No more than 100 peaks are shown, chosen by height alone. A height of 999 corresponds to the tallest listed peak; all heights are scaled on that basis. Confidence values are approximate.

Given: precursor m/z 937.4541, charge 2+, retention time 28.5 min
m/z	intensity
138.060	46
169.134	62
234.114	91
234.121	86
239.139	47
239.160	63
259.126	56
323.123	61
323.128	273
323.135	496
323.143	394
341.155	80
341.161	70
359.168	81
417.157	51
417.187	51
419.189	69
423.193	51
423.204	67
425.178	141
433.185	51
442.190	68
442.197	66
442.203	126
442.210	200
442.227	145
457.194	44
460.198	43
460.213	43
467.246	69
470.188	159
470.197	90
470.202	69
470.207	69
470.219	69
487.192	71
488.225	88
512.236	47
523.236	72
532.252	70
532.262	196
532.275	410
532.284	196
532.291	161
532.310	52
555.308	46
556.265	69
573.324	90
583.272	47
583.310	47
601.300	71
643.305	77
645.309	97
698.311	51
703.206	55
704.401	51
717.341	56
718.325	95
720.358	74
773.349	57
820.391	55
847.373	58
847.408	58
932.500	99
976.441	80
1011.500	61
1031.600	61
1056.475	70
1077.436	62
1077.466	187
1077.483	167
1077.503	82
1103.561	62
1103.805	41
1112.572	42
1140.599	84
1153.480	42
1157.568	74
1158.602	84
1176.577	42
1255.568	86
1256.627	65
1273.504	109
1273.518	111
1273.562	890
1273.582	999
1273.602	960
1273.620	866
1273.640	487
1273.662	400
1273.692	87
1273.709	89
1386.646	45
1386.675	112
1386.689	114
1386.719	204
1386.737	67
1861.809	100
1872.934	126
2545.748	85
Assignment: EPNFLPVTEEADIRED - confident
Bond coverage: 10 of 15 | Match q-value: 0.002 | Protein match: Integral membrane protein 2A (ITM2A, O43736) | Residues: 105-120 | Stretches of unproven order: E1-N3, A11-D12, R14-D16
Peaks accounted for: 323.14 [b3-H2O]; 341.16 [b3]; 359.17 [int(PNF)]; 419.19 [y3]; 460.21 [a4]; 470.20 [b4-H2O]; 488.23 [b4]; 532.28 [y4]; 556.27 [int(PVTEE)]; 583.27 [b5-H2O]; 601.30 [b5]; 718.33 [y6]; 847.37 [y7]; 976.44 [y8]; 1077.47 [y9]; 1176.58 [y10]; 1255.57 [y11-H2O]; 1273.58 [y11]; 1386.68 [y12]

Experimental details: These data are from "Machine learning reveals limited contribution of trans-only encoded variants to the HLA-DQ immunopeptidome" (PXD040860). The sample is from Homo sapiens. Sample conditions: run type: fraction series; strain: IHW09063; material: HLA-homozygous B lymphoblastoid cells; medium: RPMI with 15% fetal bovine serum and sodium pyruvate; extract: HLA-DQ-bound peptides (SPVL3 antibody affinity eluate); fraction: RP-HPLC fraction 22. Undigested sample; no protease applied. The peptides were measured on TripleTOF 5600.